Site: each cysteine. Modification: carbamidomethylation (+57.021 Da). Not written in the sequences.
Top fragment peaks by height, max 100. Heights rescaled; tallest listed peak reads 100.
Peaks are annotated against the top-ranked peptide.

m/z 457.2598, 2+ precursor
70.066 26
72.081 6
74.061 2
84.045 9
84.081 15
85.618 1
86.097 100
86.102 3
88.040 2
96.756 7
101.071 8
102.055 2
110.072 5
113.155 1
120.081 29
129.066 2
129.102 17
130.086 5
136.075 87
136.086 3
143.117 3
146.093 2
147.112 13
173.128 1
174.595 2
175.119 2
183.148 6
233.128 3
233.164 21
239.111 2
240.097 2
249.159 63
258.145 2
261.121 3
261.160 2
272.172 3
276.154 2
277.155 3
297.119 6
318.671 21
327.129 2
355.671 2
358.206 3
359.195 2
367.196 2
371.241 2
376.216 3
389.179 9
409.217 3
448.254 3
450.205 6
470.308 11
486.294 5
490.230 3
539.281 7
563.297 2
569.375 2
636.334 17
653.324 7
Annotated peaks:
175.119,y1
272.172,y2
371.241,y3
470.308,y4
569.375,y5
129.066,b2
327.129,b4-H2O
101.071,a2
448.254,parent-H2O^2
70.066,imm(P)
72.081,imm(V)
74.061,imm(T)
88.040,imm(D)
Candidate peptides:
- AGDTVVVPR, fairly confident, 90%
Mods: none | Chemical formula: C39H68N12O13 | Mass error: +2.4 ppm | Intensity explained: 12% | Backbone bonds with an ion: 6 of 8 | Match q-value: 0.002 | From protein: UBC core domain-containing protein (TRIADDRAFT_63282, B3RVT1) | Observed mass: 912.505 Da

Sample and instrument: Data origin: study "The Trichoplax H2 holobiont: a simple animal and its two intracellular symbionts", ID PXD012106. This sample is of Trichoplax sp. H2 origin. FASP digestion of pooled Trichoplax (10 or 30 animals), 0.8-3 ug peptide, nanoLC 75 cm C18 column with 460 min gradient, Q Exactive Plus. Recorded for this sample: material: whole animals. The peptides come from proteins digested with trypsin. MS/MS fragmentation: HCD.